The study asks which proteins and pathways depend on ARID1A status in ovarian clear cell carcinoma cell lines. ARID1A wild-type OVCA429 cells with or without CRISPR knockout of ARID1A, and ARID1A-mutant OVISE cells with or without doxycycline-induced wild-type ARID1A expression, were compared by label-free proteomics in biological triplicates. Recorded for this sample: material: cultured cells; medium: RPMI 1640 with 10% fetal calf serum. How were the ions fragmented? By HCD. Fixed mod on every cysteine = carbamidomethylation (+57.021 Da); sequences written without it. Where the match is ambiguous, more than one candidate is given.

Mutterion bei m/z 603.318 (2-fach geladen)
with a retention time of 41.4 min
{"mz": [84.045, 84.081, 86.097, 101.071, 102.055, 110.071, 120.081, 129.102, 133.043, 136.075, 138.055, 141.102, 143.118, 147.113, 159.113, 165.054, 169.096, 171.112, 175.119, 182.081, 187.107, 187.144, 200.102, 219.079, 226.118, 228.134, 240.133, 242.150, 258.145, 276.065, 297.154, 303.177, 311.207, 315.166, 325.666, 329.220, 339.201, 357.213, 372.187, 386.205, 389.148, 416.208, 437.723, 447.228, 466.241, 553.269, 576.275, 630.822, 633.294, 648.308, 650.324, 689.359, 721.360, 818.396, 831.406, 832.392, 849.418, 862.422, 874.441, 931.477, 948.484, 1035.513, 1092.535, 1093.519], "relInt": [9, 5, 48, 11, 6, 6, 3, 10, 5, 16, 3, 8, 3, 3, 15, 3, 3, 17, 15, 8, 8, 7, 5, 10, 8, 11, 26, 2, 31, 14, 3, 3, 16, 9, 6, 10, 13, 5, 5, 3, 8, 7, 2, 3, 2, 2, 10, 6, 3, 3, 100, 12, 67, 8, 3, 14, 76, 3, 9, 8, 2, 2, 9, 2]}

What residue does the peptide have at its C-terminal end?
Arginine [R].

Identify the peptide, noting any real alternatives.
#1 LGSVQAPSYGAR (confidence 0.99)

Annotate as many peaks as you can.
84.05 -> Q-NH3 immonium; 86.10 -> L/I immonium; 101.07 -> Q immonium; 136.08 -> Y immonium; 141.10 -> AP-CO internal; 143.12 -> a2; 159.11 -> SV-CO internal; 169.10 -> AP internal; 171.11 -> b2; 175.12 -> y1; 187.11 -> SV internal; 200.10 -> QA internal; 228.13 -> VQ internal; 240.13 -> b3-H2O; 258.15 -> b3; 297.15 -> QAP internal; 303.18 -> y3; 315.17 -> SVQ internal; 325.67 -> y6²⁺; 329.22 -> a4; 339.20 -> b4-H2O; 357.21 -> b4; 372.19 -> GSVQ internal; 386.21 -> SVQA internal; 416.21 -> y8-H2O²⁺; 466.24 -> y4; 553.27 -> y5; 633.29 -> y6-NH3; 650.32 -> y6; 721.36 -> y7; 831.41 -> y8-H2O; 832.39 -> y8-NH3; 849.42 -> y8; 948.48 -> y9; 1035.51 -> y10; 1092.54 -> y11

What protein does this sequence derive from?
Keratin, type I cytoskeletal 18 (KRT18, P05783), residues 16 to 27.